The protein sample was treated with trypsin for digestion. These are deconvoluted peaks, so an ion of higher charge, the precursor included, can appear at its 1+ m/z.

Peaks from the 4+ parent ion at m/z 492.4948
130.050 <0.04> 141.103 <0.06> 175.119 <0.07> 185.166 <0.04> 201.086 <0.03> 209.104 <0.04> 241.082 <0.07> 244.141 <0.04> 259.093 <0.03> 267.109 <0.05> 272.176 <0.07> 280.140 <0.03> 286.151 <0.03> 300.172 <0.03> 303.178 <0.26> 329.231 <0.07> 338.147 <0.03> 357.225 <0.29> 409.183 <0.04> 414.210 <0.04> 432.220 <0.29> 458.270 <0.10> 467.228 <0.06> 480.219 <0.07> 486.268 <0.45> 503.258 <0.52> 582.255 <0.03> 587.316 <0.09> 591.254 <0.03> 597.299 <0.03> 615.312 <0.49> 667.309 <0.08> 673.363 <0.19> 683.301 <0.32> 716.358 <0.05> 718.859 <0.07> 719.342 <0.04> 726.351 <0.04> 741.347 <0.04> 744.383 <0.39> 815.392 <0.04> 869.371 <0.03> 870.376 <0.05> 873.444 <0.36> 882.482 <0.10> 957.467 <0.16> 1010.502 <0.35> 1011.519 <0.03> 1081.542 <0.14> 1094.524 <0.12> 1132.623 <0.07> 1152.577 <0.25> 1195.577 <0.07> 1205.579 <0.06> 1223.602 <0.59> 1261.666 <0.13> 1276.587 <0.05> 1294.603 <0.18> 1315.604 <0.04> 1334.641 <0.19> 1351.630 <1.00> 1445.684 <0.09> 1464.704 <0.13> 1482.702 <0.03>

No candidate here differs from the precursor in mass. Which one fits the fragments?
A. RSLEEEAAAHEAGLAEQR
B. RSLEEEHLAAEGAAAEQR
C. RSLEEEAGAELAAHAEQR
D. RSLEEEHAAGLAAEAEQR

Candidate A. Matched b and y ions per candidate: 20 for A, 11 for B, 13 for C and 12 for D.

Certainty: 0.99
Peak annotations: 1351.630 = b13 | 503.258 = y4 | 615.312 = b5 | 486.268 = b4 | 873.444 = y8 | 1010.502 = y9 | 357.225 = b3 | 432.220 = y3 | 303.178 = y2 | 1152.577 = y11 | 673.363 = y6 | 1334.641 = y13-H2O | 1294.603 = b12 | 957.467 = b9 | 1081.542 = y10 | 1464.704 = b14 | 1094.524 = b10 | 458.270 = a4 | 587.316 = a5 | 667.309 = b13-H2O++ | 175.119 = y1 | 329.231 = a3 | 241.082 = int(EE-H2O) | 267.109 = int(HE) | 1276.587 = b12-H2O | 209.104 = int(AH) | 741.347 = y14++ | 414.210 = y3-H2O | 815.392 = b7 | 409.183 = int(AAHE) | 244.141 = b2 | 286.151 = y2-NH3 | 259.093 = int(EE) | 280.140 = int(AAH) | 338.147 = int(AHE) | 201.086 = int(EA) | 597.299 = b5-H2O